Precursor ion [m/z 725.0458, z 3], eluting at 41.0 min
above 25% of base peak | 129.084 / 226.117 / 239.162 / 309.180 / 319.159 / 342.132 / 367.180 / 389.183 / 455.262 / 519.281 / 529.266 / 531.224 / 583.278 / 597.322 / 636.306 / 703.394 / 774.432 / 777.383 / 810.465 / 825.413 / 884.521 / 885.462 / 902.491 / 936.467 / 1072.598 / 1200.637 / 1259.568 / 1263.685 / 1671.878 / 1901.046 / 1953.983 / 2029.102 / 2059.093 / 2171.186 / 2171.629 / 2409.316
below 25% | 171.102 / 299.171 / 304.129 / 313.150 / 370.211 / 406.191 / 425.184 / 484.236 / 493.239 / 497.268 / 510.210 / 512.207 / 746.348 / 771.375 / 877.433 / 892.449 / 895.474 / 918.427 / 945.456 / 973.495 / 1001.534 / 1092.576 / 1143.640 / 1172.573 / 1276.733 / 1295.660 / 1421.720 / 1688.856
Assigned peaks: 319.159 is y3 +GDK, 406.191 is y4 +S, 519.281 is y5 +L, 703.394 is y7 +AI, 774.432 is y8 +A, 902.491 is y9 +Q, 1001.534 is y10 +V, 1072.598 is y11 +A, 1143.640 is y12 +A, 1200.637 is y13 +G, 1172.573 is b12, 885.462 is y9-NH3, 299.171 is internal AVQ, 342.132 is internal PDE, 370.211 is internal AAVQ, 583.278 is internal PDEAVA
Likeliest peptide: INPDEAVAYGAAVQAAILSGDK
Assignment confidence: fairly confident, 90%
Other possibilities: none found
PTMs: none
Molecular formula: C95H153N25O33
Theoretical neutral mass: 2172.1063 Da
Precursor error: +4.3 ppm
Protein match: Heat shock cognate 71 kDa protein (HSPA8, P11142)
Residues: 363-384
Species: Homo sapiens

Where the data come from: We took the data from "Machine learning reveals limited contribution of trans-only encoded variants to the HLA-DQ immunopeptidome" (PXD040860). Source species: Homo sapiens. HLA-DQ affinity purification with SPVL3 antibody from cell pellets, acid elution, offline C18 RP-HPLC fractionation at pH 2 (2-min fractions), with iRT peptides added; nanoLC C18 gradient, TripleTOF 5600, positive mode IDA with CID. The sample: run type: fraction series; strain: IHW09013; material: HLA-homozygous B lymphoblastoid cells; medium: RPMI with 15% fetal bovine serum and sodium pyruvate; extract: HLA-DQ-bound peptides (SPVL3 antibody affinity eluate); fraction: RP-HPLC fraction 27. Note that the peptides were measured with no protease digestion. Data acquired on TripleTOF 5600.